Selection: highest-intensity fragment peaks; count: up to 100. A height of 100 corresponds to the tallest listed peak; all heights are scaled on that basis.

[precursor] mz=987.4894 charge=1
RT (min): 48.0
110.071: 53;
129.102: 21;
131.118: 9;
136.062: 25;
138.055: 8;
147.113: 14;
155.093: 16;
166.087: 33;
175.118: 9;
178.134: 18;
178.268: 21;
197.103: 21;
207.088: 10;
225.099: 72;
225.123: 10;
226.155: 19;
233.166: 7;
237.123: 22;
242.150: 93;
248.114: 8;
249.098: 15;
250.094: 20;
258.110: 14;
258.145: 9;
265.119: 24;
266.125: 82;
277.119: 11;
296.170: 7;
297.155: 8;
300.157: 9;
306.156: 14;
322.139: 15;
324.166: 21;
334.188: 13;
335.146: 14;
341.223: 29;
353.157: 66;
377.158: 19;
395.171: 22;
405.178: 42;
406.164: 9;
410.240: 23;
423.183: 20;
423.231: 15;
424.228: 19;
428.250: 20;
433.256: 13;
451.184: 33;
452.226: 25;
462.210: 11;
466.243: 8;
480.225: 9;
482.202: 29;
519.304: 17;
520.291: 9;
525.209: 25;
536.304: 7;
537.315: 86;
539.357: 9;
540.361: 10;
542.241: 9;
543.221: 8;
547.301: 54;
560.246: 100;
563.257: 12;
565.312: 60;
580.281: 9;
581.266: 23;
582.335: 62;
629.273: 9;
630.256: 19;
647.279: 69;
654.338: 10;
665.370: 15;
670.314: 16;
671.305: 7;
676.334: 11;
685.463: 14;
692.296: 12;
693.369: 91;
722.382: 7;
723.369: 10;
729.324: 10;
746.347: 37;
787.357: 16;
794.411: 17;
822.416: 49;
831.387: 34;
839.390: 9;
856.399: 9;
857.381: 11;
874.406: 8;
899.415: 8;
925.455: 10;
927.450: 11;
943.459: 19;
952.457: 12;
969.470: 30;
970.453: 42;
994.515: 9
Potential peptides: {"IQVSHQEF": 0.99}
Theoretical neutral mass: 986.4821 Da
Error: -0.0 ppm
Bonds covered: 7 of 7
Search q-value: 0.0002
Measured neutral mass: 986.482 Da
Assigned peaks: y4 at 560.25, b2 at 242.15, b6 at 693.37, a5 at 537.32, y5 at 647.28, int SHQ at 353.16, b5 at 565.31, b5-H2O at 547.30, imm H at 110.07, b7 at 822.42, y3-H2O at 405.18, y6 at 746.35, y1 at 166.09, precursor-H2O at 969.47, int SHQE at 482.20, int QVSH at 452.23, b4-H2O at 410.24, int HQE at 395.17, int VSH at 324.17, b4 at 428.25, y3 at 423.18, y5-NH3 at 630.26, int HQE-H2O at 377.16, a7 at 794.41, a6 at 665.37, int VSH-H2O at 306.16, int SHQ-H2O at 335.15, y2-H2O at 277.12, y7-NH3 at 857.38, y6-NH3 at 729.32, y5-H2O at 629.27, y7-H2O at 856.40, y4-H2O at 542.24, y7 at 874.41, y4-NH3 at 543.22

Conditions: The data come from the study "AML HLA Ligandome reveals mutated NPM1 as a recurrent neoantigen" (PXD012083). Species: Homo sapiens. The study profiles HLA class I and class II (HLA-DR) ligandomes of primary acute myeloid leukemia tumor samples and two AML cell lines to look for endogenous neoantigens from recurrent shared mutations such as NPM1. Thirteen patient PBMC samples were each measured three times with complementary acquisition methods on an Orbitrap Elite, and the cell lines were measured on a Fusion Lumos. Digestion enzyme: none used. The experiment used HCD for fragmentation.